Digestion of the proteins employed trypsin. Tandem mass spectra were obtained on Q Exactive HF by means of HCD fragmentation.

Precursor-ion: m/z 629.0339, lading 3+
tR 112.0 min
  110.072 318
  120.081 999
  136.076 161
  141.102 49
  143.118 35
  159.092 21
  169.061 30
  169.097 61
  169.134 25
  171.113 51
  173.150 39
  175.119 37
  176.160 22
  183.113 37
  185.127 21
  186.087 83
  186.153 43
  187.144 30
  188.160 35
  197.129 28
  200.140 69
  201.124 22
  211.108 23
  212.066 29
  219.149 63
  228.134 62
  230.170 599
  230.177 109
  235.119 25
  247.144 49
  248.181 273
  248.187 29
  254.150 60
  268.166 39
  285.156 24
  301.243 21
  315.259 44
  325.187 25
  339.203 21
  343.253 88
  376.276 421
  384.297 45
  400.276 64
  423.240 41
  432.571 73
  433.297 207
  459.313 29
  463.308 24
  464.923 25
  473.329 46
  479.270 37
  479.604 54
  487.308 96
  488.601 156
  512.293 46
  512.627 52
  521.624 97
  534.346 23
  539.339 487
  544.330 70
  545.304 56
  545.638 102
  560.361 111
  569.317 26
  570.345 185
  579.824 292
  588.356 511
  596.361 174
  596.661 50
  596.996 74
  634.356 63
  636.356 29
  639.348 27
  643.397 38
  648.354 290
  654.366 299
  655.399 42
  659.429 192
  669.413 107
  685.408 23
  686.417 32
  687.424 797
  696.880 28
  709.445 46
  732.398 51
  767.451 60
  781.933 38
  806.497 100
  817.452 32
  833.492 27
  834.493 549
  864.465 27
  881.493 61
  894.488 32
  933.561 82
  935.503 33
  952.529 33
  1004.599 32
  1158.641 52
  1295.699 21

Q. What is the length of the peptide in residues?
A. Length: 13 residues.

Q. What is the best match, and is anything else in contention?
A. (tmt)-LGSTVFVANLDYK(tmt), very strong

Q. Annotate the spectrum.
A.
376.276  y1
539.339  y2
654.366  y3
767.451  y4
881.493  y5
952.529  y6
343.253  b1
400.276  b2
487.308  b3
588.356  b4
687.424  b5
834.493  b6
933.561  b7
1004.599  b8
636.356  y3-H2O
864.465  y5-NH3
935.503  y6-NH3
570.345  b4-H2O
669.413  b5-H2O
315.259  a1
459.313  a3
560.361  a4
659.429  a5
806.497  a6
143.118  internal VA-CO
171.113  internal VA
183.113  internal TV-H2O
186.087  internal AN
200.140  internal NL-CO
201.124  internal TV
219.149  internal VF-CO
228.134  internal NL
247.144  internal VF
285.156  internal VAN
120.081  immonium F
136.076  immonium Y
230.170  whole tag